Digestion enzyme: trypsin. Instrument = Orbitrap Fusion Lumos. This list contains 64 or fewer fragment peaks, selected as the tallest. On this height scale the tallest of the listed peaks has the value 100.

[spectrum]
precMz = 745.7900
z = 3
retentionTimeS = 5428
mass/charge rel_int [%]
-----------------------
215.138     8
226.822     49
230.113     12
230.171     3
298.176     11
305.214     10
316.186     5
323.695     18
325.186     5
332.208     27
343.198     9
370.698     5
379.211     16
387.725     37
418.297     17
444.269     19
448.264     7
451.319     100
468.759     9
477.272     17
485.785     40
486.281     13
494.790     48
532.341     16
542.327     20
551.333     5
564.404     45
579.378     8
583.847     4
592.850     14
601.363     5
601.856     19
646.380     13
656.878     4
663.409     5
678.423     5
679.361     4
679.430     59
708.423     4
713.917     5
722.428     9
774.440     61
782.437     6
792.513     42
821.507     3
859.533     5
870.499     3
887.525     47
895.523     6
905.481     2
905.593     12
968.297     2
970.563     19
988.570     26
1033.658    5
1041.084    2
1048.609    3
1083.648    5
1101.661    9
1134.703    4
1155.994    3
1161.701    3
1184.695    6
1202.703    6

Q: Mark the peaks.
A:
451.32 y1
564.40 y2
679.43 y3
792.51 y4
905.59 y5
1033.66 y6
1134.70 y7
418.30 b1
532.34 b2
646.38 b3
774.44 b4
887.53 b5
988.57 b6
1101.66 b7
1202.70 b8
870.50 b5-NH3
970.56 b6-H2O
1083.65 b7-H2O
1184.70 b8-H2O
859.53 a5
215.14 int. IT
230.11 int. TQ
298.18 int. TLT-H2O
316.19 int. TLT
325.19 int. QIT-H2O
343.20 int. QIT
305.21 cleaved tag

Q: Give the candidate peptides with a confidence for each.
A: (tmtpro)-LNNQITLTQLLDIK(tmtpro) - 99%

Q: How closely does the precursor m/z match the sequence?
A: Theory gives m/z 745.7904; the error is then -0.6 ppm.

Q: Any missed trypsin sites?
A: The peptide contains none.

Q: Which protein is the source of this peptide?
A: Two-component response regulator (Bd2402, Q6MKI8), residues 356 to 369.

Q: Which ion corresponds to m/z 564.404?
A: Ion y2 is the peak at m/z 564.404: the last 2 residues (IK), charge 1+.